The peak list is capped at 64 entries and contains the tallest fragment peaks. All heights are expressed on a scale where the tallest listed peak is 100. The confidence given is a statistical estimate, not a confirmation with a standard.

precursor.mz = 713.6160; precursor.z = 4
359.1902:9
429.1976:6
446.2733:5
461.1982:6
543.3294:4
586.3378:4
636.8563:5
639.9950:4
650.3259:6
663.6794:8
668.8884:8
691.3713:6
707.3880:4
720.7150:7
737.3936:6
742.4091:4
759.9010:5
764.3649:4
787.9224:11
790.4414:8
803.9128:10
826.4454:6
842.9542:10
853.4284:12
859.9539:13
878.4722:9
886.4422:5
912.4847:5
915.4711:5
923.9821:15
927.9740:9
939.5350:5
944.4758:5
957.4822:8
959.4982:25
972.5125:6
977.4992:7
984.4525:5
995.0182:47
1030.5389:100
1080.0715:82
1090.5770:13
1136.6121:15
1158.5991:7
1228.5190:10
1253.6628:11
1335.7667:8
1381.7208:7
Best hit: YTDEALVAAAQLSHQYISDRFLPDK
Posterior probability: 99%
Formula: C128H195N33O41; Mass error: +5.6 ppm; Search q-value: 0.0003; Residues whose order the peaks leave open: Y1-A5, L12-S13, S18-L22, P23-K25
Peak annotations: 1030.5389 (y18^2) | 1080.0715 (y19^2) | 995.0182 (y17^2) | 959.4982 (y16^2) | 1136.6121 (y20^2) | 923.9821 (y15^2) | 859.9539 (y14^2) | 1090.5770 (y9) | 1253.6628 (y10) | 359.1902 (y3) | 663.6794 (y17^3) | 1381.7208 (y11) | 977.4992 (y8) | 691.3713 (y11^2) | 429.1976 (internal DEAL) | 759.9010 (y12^2) | 915.4711 (y15-NH3^2) | 639.9950 (y16^3)

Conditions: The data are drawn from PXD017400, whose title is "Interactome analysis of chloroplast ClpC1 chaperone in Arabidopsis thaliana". Biological source: Arabidopsis thaliana. In vivo substrate trapping of the chloroplast chaperone CLPC1 in Arabidopsis thaliana. Rosette leaf extracts from plants expressing STREPII-tagged CLPC1 wild type or a Walker B trap mutant were affinity purified and analysed by gel-slice LC-MS/MS to find enriched interactors. Sample conditions: material: rosette leaf, StrepTactin affinity eluate. Cleavage enzyme: trypsin. Acquisition instrument: Q Exactive.